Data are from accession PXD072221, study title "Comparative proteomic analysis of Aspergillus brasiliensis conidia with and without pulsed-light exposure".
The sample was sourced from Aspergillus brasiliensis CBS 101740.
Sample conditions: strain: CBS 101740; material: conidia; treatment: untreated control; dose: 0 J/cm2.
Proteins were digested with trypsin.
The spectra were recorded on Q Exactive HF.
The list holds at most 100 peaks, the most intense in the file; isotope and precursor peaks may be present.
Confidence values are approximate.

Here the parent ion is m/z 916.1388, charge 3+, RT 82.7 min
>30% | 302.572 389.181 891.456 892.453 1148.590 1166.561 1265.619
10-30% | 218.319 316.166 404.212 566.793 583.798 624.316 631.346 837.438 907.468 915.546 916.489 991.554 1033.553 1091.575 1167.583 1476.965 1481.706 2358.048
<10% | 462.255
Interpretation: ALWEHLSTIDVFSVGSIPYQVAGEK (highly likely)
Modifications: none; Chemical formula: C127H192N30O38; Monoisotopic mass: 2745.4014 Da; Bonds covered: 7 of 24; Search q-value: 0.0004; Species: Aspergillus brasiliensis; Order taken from the database: A1-S7, T8-D10, V11-V14, S16-I17, P18-Y19, Q20-V21, A22-K25
Identified fragments:
389.181 int PYQ
404.212 y4
583.798 b10(2+)
624.316 b11-18(2+)
631.346 y6
837.438 b7
891.456 y8
892.453 y8+i
1033.553 b9-18
1091.575 y10
1148.590 y11
1166.561 b10